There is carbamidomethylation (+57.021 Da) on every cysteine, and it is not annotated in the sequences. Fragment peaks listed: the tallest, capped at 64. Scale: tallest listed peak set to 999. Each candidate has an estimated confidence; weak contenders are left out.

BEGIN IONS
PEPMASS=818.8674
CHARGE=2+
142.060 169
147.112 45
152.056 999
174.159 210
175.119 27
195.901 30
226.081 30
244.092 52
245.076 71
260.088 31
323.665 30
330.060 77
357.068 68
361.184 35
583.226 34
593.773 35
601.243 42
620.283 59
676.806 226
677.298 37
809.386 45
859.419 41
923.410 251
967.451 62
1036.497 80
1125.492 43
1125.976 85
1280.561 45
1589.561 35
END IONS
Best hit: ENIDEIGM(ox)VCVGER, 0.99
Modifications: oxidation on M8; Elemental formula: C65H109N19O26S2; Theoretical neutral mass: 1635.7233 Da; Error: -1.8 ppm; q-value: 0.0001; Neutral mass: 1635.720 Da; Order not shown by the fragments: E1-N2, D4-E5, G7-V9, C10-V11, G12-E13
Annotation: y1 175.12; b2-H2O 226.08; b2 244.09; y3 361.18; b5 601.24; y5 620.28; y8 923.41; y9 1036.50; y11 1280.56

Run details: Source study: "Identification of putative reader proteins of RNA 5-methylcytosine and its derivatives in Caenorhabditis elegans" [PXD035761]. The sample originates from Caenorhabditis elegans. Recorded for this sample: material: whole worm lysate, RNA bait pulldown; time: gravid adult; medium: NGM plates with E. coli HB101. Proteins were digested with trypsin. Data were collected on Q Exactive. The software merged each recognised isotope cluster into one peak at charge 1.